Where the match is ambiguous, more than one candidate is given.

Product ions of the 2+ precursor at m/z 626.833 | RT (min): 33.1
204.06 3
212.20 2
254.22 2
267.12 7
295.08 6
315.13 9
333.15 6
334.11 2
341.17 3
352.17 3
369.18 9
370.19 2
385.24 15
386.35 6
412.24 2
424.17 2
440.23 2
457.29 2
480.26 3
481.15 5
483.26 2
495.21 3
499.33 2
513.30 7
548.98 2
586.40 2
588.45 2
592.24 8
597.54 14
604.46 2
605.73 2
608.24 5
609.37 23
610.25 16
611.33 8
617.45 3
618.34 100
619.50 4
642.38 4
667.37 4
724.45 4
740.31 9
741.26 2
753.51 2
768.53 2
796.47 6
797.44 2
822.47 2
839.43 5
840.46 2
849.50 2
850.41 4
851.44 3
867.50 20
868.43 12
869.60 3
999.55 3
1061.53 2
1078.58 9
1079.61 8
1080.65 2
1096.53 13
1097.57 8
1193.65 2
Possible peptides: {"RPGSMGPIAPNR": "99%"}
Elemental formula: C52H89N19O15S
Calculated mass: 1251.6506 Da
Explained intensity: 25%
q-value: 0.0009
Source protein: Large ribosomal subunit protein uL3 (rplC, A0A7V9ZA23)
Peak annotations:
204.06 3 n/a
212.20 2 n/a
254.22 2 b2
267.12 7 n/a
295.08 6 n/a
315.13 9 n/a
333.15 6 n/a
334.11 2 n/a
341.17 3 n/a
352.17 3 n/a
369.18 9 y3-NH3
370.19 2 n/a
385.24 15 n/a
386.35 6 n/a
412.24 2 n/a
424.17 2 n/a
440.23 2 y4-NH3
457.29 2 y4
480.26 3 n/a
481.15 5 n/a
483.26 2 n/a
495.21 3 n/a
499.33 2 n/a
513.30 7 n/a
548.98 2 y11 2+
586.40 2 b6
588.45 2 n/a
592.24 8 n/a
597.54 14 n/a
604.46 2 n/a
605.73 2 n/a
608.24 5 n/a
609.37 23 n/a
610.25 16 n/a
611.33 8 n/a
617.45 3 n/a
618.34 100 n/a
619.50 4 n/a
642.38 4 n/a
667.37 4 y6
724.45 4 y7
740.31 9 n/a
741.26 2 n/a
753.51 2 n/a
768.53 2 a8
796.47 6 b8
797.44 2 b8 13C
822.47 2 n/a
839.43 5 n/a
840.46 2 n/a
849.50 2 b9-H2O
850.41 4 b9-NH3
851.44 3 n/a
867.50 20 b9
868.43 12 b9 13C
869.60 3 n/a
999.55 3 y10
1061.53 2 b11-NH3
1078.58 9 b11
1079.61 8 n/a
1080.65 2 n/a
1096.53 13 y11
1097.57 8 y11 13C
1193.65 2 n/a

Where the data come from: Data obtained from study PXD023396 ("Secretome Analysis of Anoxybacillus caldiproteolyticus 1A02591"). The sample was sourced from Thermaerobacillus caldiproteolyticus. Conditions of this sample: strain: 1A02591; material: culture supernatant (secretome); medium: casein medium (0.3% casein, 0.2% yeast extract, artificial seawater, pH 7.5); time: 12 h growth at 55°C; extract: TCA/acetone precipitated proteins, trypsin digest; genome: JAEILW000000000. The digesting enzyme was trypsin. Recorded with CID fragmentation (instrument: LTQ Orbitrap Elite). Fragment tolerance: 0.5 m/z.